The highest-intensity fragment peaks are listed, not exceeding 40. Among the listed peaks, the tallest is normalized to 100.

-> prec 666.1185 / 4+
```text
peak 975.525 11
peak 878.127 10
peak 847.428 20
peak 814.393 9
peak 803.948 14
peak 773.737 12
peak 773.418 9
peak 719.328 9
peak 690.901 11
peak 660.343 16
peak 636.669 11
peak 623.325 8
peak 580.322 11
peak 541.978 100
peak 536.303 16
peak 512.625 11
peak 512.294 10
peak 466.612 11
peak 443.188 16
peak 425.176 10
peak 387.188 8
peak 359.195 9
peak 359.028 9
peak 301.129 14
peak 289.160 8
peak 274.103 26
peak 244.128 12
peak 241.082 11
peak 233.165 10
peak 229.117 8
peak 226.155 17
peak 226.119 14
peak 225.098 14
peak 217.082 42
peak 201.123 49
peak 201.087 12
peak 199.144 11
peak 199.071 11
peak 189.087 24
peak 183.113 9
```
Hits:
1) LSEGLKLVDKFLEDVKKLYHSEA (90%)
Molecular formula: C122H197N29O37 | Calculated monoisotopic mass: 2660.4425 Da | Matched intensity: 28% | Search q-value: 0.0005 | Source protein: Alpha-1-antitrypsin (SERPINA1, P01009) | Position in protein: 144-166 | Organism: Homo sapiens | Precursor neutral mass: 2660.445 Da
Fragment matches:
- y(4), 443.188
- y(6), 719.328
- y(7), 847.428
- y(8), 975.525
- b(2), 201.123
- b(4), 387.188
- y(2)-H2O, 201.087
- y(4)-H2O, 425.176
- b(2)-H2O, 183.113
- a(4), 359.195
- int. SEG, 274.103

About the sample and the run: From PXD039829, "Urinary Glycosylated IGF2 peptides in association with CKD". Organism of origin: Homo sapiens. Sample details: material: urine; method: CE-MS/MS, Orbitrap Velos, positive mode, HCD. The peptides were measured without protease digestion.